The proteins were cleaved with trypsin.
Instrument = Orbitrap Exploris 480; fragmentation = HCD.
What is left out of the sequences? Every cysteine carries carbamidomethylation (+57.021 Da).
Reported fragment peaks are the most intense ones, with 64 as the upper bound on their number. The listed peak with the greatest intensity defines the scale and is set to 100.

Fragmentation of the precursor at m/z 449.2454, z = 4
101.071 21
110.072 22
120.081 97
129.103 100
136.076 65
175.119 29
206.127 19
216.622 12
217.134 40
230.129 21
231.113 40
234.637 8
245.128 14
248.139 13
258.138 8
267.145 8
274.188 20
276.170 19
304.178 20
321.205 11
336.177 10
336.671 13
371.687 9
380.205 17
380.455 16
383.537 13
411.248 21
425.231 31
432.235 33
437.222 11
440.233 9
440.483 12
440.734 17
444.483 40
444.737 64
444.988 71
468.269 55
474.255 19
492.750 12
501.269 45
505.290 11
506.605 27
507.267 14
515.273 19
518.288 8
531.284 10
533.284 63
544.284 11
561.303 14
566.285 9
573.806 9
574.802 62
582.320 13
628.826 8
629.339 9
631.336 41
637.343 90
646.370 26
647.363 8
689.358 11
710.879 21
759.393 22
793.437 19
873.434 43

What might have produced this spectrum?
RFQTLFKNQYGHVR
Chance of being right: 0.99
Also possible: n/a

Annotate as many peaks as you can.
m/z 120.081: Imm-F
m/z 444.988: parent-NH3^4+
m/z 136.076: Imm-Y
m/z 444.737: parent-H2O^4+
m/z 533.284: b(4)
m/z 574.802: y(9)^2+
m/z 468.269: y(4)
m/z 501.269: y(8)^2+
m/z 873.434: y(7)
m/z 631.336: y(5)
m/z 432.235: b(3)
m/z 175.119: y(1)
m/z 646.370: b(5)
m/z 110.072: Imm-H
m/z 759.393: y(6)
m/z 101.071: Imm-Q
m/z 411.248: y(3)
m/z 274.188: y(2)
m/z 304.178: b(2)
m/z 793.437: b(6)
m/z 206.127: y(3)^2+
m/z 276.170: int(FK)
m/z 515.273: b(4)-H2O
m/z 582.320: b(9)^2+
m/z 383.537: y(9)^3+
m/z 492.750: y(8)-NH3^2+
m/z 216.622: b(3)^2+
m/z 437.222: y(7)^2+
m/z 505.290: a(4)
m/z 566.285: y(9)-NH3^2+
m/z 629.339: b(5)-NH3
m/z 573.806: b(9)-NH3^2+
m/z 371.687: y(6)-NH3^2+
m/z 258.138: b(4)-H2O^2+
m/z 267.145: b(4)^2+
m/z 518.288: b(8)^2+
m/z 234.637: y(4)^2+

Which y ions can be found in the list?
y1, y2, y3, y4, y5, y6, y7, y8 and y9.

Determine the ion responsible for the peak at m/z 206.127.
The m/z 206.127 peak is y(3)^2+, meaning the last 3 residues (HVR), charge 2+.

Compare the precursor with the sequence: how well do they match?
With a calculated m/z of 449.2444, the error comes to +2.2 ppm.

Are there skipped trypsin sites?
2: after R1 and K7.